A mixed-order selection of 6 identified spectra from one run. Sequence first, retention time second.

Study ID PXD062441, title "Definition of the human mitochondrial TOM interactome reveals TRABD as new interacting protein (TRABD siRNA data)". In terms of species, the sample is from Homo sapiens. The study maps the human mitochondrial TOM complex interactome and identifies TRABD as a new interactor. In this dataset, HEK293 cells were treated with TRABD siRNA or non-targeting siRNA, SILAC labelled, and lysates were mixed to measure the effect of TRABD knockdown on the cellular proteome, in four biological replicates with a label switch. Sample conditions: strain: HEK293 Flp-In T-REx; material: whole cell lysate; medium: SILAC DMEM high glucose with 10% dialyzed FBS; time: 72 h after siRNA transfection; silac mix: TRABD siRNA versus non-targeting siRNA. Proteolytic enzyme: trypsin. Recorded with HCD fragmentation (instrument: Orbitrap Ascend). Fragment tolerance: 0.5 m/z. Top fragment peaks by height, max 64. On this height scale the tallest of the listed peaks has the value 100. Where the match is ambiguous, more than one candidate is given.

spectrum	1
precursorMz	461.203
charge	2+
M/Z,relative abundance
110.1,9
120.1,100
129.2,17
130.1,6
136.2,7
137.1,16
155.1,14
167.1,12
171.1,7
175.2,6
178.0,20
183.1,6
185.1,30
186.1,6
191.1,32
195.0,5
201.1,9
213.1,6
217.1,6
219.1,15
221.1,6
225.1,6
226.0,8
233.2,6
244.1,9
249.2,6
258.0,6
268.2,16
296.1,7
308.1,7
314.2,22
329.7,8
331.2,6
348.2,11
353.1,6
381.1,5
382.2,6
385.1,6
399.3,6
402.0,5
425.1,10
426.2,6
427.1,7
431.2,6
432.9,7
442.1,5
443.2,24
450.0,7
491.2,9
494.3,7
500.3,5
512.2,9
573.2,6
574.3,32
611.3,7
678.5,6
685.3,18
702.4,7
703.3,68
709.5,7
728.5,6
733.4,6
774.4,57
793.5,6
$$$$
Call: FAEMEER(+10.01) (0.99)
Fragment annotation:
y5: 703.3
y6: 774.4
y4: 574.3
a2: 191.1
y1: 185.1
y3: 443.2
y2: 314.2
y5-H2O: 685.3
b2: 219.1
y1-H2O: 167.1
b3: 348.2
y3-H2O: 425.1
b2-H2O: 201.1
Eluted at 21.3 min

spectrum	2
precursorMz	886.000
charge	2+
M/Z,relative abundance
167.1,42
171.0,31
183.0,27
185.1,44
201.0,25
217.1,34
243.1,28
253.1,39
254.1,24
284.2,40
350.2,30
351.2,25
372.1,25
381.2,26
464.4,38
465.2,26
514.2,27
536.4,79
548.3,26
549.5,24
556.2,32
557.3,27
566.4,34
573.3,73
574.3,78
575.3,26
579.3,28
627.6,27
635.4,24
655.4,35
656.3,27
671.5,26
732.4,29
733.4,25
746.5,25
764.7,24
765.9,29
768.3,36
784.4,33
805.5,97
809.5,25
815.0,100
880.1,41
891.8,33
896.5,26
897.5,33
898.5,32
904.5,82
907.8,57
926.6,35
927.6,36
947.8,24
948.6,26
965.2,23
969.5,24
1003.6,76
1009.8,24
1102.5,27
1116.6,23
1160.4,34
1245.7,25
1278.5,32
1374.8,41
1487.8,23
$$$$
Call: VAIIEELVVGYETSLK(+8.01) (0.99)
Fragment annotation:
y7: 805.5
y8: 904.5
y9: 1003.6
y12: 1374.8
b3: 284.2
b6: 655.4
b2: 171.0
b9-H2O: 948.6
y11: 1245.7
y13: 1487.8
y10: 1116.6
Eluted at 72.5 min

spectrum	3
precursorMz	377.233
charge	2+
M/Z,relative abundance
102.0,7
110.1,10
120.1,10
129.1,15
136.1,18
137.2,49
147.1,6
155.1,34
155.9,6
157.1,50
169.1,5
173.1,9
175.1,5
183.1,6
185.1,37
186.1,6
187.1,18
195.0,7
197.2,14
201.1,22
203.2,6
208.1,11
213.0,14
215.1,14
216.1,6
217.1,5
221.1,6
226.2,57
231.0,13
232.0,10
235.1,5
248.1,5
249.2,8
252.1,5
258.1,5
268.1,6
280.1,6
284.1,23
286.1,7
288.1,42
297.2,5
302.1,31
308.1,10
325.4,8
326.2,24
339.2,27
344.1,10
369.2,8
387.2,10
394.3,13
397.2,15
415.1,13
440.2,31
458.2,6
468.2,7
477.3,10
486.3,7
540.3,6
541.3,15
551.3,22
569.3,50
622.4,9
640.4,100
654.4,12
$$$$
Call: LAETLAK(+8.01) (0.99)
Fragment annotation:
y6: 640.4
y2: 226.2
a2: 157.1
y5: 569.3
y1-H2O: 137.2
b2: 185.1
y1: 155.1
y4: 440.2
y3: 339.2
y5-H2O: 551.3
b4-H2O: 397.2
b4: 415.1
y2-H2O: 208.1
a4: 387.2
y6-H2O: 622.4
a3: 286.1
Eluted at 20.3 min

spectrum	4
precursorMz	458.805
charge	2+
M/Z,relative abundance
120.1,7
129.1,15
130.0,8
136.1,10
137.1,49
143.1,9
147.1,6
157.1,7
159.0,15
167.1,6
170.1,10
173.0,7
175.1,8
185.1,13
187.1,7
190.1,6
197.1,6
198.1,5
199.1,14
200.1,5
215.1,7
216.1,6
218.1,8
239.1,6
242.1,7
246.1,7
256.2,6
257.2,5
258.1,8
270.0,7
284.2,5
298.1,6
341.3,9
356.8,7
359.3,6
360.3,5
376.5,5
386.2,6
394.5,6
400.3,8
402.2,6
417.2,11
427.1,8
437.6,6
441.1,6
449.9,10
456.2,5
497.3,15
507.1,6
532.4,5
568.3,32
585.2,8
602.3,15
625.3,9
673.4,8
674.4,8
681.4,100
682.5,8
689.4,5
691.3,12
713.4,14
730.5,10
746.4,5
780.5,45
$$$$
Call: K(+8.01)VLALQAR(+10.01) (0.99)
Fragment annotation:
y6: 681.4
y7: 780.5
y5: 568.3
y4: 497.3
y1: 185.1
parent-H2O(2+): 449.9
y6(2+): 341.3
y6 M+1: 682.5
b2-H2O: 218.1
b4-H2O: 402.2
y1-H2O: 167.1
y2: 256.2
Eluted at 23.3 min

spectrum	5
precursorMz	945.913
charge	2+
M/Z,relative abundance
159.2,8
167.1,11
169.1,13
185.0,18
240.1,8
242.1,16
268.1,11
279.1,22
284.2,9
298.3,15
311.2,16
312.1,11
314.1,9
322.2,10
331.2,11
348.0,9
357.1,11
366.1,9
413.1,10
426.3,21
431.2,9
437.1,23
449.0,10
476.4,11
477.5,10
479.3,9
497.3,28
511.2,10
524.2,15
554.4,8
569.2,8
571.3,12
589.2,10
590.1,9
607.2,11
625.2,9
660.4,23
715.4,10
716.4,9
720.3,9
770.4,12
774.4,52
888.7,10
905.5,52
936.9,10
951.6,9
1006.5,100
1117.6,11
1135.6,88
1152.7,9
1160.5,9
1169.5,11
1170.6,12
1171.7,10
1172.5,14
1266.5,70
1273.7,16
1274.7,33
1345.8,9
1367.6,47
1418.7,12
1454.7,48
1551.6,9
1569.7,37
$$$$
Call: SAYDSTMETMNYAQIR(+10.01) (0.99)
Fragment annotation:
y8: 1006.5
y9: 1135.6
y10: 1266.5
y6: 774.4
y7: 905.5
y12: 1454.7
y11: 1367.6
y13: 1569.7
y4: 497.3
y5: 660.4
b4: 437.1
y3: 426.3
y1: 185.0
b5: 524.2
y2: 298.3
b6-H2O: 607.2
y1-H2O: 167.1
y9-H2O: 1117.6
b3: 322.2
parent-H2O(2+): 936.9
y4-H2O: 479.3
b6: 625.2
b2: 159.2
Eluted at 50.4 min

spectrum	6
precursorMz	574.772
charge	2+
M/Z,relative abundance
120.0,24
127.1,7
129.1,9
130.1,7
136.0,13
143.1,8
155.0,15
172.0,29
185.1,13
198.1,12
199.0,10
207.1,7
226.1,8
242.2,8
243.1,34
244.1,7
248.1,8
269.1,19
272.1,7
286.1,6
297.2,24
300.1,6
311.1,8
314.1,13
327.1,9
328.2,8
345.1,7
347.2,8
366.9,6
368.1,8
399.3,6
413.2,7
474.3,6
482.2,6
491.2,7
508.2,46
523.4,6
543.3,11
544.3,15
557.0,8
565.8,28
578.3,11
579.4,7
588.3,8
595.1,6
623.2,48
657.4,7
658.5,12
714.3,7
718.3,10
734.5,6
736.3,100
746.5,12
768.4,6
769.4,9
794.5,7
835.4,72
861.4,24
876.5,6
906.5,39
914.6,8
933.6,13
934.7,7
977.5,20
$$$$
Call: GNAAVLDYC(+57.02)R(+10.01) (0.99)
Fragment annotation:
y5: 736.3
y6: 835.4
y4: 623.2
y3: 508.2
y7: 906.5
b3: 243.1
b2: 172.0
parent-H2O(2+): 565.8
b4-NH3: 297.2
y8: 977.5
b2-NH3: 155.0
Imm-Y: 136.0
y1: 185.1
b4: 314.1
y5-H2O: 718.3
y2-H2O: 327.1
b3-NH3: 226.1
y2: 345.1
b5: 413.2
y3-NH3: 491.2
a4: 286.1
Eluted at 30.9 min